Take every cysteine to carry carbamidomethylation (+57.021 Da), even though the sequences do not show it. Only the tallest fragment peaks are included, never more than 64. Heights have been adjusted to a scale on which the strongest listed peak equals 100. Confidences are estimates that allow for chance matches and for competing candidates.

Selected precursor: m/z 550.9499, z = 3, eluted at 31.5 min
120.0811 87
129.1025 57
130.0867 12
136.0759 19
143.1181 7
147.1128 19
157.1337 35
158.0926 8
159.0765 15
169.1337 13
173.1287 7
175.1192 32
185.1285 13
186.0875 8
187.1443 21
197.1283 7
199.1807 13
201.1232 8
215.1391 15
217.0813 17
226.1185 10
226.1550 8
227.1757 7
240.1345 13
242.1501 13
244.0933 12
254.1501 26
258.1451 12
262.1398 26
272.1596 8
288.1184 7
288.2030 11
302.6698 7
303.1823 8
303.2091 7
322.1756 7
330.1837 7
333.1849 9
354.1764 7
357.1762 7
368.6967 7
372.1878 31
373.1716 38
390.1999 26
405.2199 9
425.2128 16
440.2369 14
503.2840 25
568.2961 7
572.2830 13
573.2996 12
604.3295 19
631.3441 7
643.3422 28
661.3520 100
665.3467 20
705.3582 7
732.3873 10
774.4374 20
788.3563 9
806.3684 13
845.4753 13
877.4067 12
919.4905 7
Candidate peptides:
  EKNAFTDALGTIQDK (0.99)
Mods: none; Chemical formula: C71H115N19O26; Monoisotopic mass: 1649.8261 Da; Cleavages seen: 10 of 14; Protein match: Receptor expression-enhancing protein (EmuJ_001073400, A0A068YER4); Protein positions: 17-31; Observed mass: 1649.828 Da; Order not shown by the fragments: E1-K2, A4-D7
Peaks accounted for:
120.0811 87 immonium F
129.1025 57 y1-H2O
130.0867 12 y1-NH3
136.0759 19 ?
143.1181 7 ?
147.1128 19 y1
157.1337 35 int(AL-CO)
158.0926 8 int(NA-CO)
159.0765 15 int(GT)
169.1337 13 ?
173.1287 7 ?
175.1192 32 ?
185.1285 13 int(AL)
186.0875 8 int(NA)
187.1443 21 int(TI-CO)
197.1283 7 int(TI-H2O)
199.1807 13 ?
201.1232 8 ?
215.1391 15 int(TI)
217.0813 17 int(TD)
226.1185 10 ?
226.1550 8 ?
227.1757 7 ?
240.1345 13 b2-H2O
242.1501 13 int(IQ)
244.0933 12 int(QD)
254.1501 26 int(LGT-H2O)
258.1451 12 b2
262.1398 26 y2
272.1596 8 int(LGT)
288.1184 7 int(TDA)
288.2030 11 ?
302.6698 7 y5 2+
303.1823 8 ?
303.2091 7 ?
322.1756 7 y6-H2O 2+
330.1837 7 ?
333.1849 9 ?
354.1764 7 b3-H2O
357.1762 7 int(IQD)
368.6967 7 ?
372.1878 31 b3
373.1716 38 y3-NH3
390.1999 26 y3
405.2199 9 ?
425.2128 16 b4-H2O
440.2369 14 ?
503.2840 25 y4
568.2961 7 ?
572.2830 13 b5-H2O
573.2996 12 ?
604.3295 19 y5
631.3441 7 ?
643.3422 28 y6-H2O
661.3520 100 y6
665.3467 20 ?
705.3582 7 ?
732.3873 10 ?
774.4374 20 y7
788.3563 9 b7-H2O
806.3684 13 b7
845.4753 13 y8
877.4067 12 b8
919.4905 7 ?

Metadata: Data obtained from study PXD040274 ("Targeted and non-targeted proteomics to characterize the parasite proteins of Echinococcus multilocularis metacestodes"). organism=Echinococcus multilocularis. Sample conditions: material: metacestode vesicle tissue; method: nanoLC C18, Q Exactive, data-dependent label-free. Digestion protease: trypsin. The peptide ions were fragmented by HCD.